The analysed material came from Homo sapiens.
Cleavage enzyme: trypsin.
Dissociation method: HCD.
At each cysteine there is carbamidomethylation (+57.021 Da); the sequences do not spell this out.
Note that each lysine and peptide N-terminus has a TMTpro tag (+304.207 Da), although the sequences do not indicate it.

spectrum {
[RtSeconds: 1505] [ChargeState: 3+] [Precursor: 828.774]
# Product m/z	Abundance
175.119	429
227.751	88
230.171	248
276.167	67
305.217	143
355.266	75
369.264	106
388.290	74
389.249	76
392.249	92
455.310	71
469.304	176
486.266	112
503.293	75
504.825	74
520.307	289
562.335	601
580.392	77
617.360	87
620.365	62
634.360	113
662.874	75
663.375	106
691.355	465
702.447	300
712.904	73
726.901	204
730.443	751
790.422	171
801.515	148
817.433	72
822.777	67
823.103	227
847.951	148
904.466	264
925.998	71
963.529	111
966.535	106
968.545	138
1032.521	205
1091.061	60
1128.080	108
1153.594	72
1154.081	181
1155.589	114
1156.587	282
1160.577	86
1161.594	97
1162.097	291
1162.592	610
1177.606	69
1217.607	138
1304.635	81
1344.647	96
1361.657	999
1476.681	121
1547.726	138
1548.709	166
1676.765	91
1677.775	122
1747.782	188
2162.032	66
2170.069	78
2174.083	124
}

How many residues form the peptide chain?
Number of residues: 18.

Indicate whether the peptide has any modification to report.
No, none.

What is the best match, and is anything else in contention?
KAEADGSGQQNVGMNLTR
ID confidence: 99%
Runners-up: none

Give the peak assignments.
y1 at 175.119 | y2 at 276.167 | cleaved tag at 305.217 | b1++ at 369.264 | y3 at 389.249 | b3++ at 469.304 | y4-NH3 at 486.266 | y4 at 503.293 | b4++ at 504.825 | b5++ at 562.335 | b7++ at 634.360 | b8++ at 662.874 | b8++ isotope at 663.375 | y6 at 691.355 | b9++ at 726.901 | y7 at 790.422 | parent-H2O+++ at 822.777 | parent-NH3+++ at 823.103 | b11++ at 847.951 | y8 at 904.466 | b13++ at 925.998 | y9 at 1032.521 | b17++ at 1155.589 | y10 at 1160.577 | y11 at 1217.607 | y12 at 1304.635 | y13-NH3 at 1344.647 | y13 at 1361.657 | y14 at 1476.681 | y15 at 1547.726 | y16 at 1676.765 | y16 isotope at 1677.775 | y17 at 1747.782

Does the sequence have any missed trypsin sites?
The missed-cleavage count is 1, with no cut after K1.